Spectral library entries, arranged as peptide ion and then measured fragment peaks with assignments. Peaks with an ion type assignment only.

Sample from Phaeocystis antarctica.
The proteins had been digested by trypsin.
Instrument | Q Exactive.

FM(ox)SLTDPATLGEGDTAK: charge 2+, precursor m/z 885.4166
[1059.53, 1.000] = y11
[295.11, 0.380] = b2
[677.31, 0.300] = y7
[1275.61, 0.263] = y13
[382.14, 0.260] = b3
[1174.56, 0.247] = y12
[364.13, 0.237] = b3-H2O
[1475.71, 0.214] = y15
[491.24, 0.149] = y5
[790.40, 0.122] = y8
[891.44, 0.120] = y9
[318.14, 0.098] = b3-CH4SO
[231.11, 0.097] = b2-CH4SO
[477.22, 0.084] = b4-H2O
[1041.52, 0.077] = y11-H2O
[319.20, 0.065] = y3
[620.29, 0.063] = y6
[962.48, 0.059] = y10
[201.12, 0.056] = y2-NH3
[1388.68, 0.056] = y14
[235.07, 0.051] = int(M(ox)S)
[530.27, 0.050] = y11++
[467.23, 0.049] = a4
[129.10, 0.044] = y1-H2O
[147.11, 0.043] = y1
[495.23, 0.042] = b4
[693.29, 0.040] = b6-H2O
[578.26, 0.040] = b5-H2O
[169.10, 0.038] = int(PA)
[417.20, 0.037] = y4-NH3
[270.14, 0.035] = int(PAT)
Assignment confidence: firm

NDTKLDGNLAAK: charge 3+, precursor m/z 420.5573
[129.10, 1.000] = y1-H2O
[147.11, 0.287] = y1
[130.09, 0.199] = y1-NH3
[87.06, 0.198] = a1
[218.15, 0.196] = y2
[289.19, 0.170] = y3
[88.04, 0.113] = imm D
[688.36, 0.056] = y7
[801.45, 0.055] = y8
[402.27, 0.046] = y4
[200.14, 0.045] = y2-H2O
[556.31, 0.033] = y6-NH3
[101.11, 0.033] = imm K
[201.12, 0.029] = y2-NH3
[202.08, 0.028] = a2
[230.08, 0.028] = b2
Assignment confidence: firm

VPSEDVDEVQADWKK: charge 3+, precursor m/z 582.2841
[129.10, 1.000] = y1-H2O
[147.11, 0.341] = y1
[647.35, 0.317] = y5
[130.09, 0.210] = y1-NH3
[775.41, 0.209] = y6
[758.38, 0.177] = y6-NH3
[332.11, 0.166] = int(SED)
[461.29, 0.157] = y3
[159.09, 0.154] = imm W
[643.26, 0.148] = int(PSEDVD)
[528.23, 0.122] = b5
[742.33, 0.121] = b7
[197.13, 0.119] = b2
Assignment confidence: firm